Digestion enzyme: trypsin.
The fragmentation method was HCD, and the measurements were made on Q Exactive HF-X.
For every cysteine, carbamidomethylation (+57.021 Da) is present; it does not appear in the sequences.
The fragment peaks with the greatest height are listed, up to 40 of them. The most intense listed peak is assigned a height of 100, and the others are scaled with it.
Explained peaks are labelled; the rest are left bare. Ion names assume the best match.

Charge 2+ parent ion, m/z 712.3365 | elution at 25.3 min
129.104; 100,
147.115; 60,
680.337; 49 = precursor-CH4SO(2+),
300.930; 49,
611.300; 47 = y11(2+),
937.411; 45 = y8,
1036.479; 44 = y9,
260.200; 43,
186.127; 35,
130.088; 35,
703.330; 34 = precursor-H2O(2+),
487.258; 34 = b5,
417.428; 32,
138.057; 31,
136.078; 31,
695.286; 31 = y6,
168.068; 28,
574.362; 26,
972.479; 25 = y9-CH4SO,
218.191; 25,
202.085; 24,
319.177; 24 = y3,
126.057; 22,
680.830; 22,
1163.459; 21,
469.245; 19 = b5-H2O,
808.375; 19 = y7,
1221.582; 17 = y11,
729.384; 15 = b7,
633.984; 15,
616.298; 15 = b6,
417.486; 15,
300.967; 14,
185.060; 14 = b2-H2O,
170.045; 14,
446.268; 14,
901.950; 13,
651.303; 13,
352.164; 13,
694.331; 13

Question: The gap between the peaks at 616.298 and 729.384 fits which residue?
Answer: Subtraction gives 113.086, which matches the residue mass of leucine or isoleucine (L/I) (113.084).

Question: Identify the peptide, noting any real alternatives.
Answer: SDGKVEINM(ox)DGSR
Match confidence: firm, 99%
Other contenders: nothing close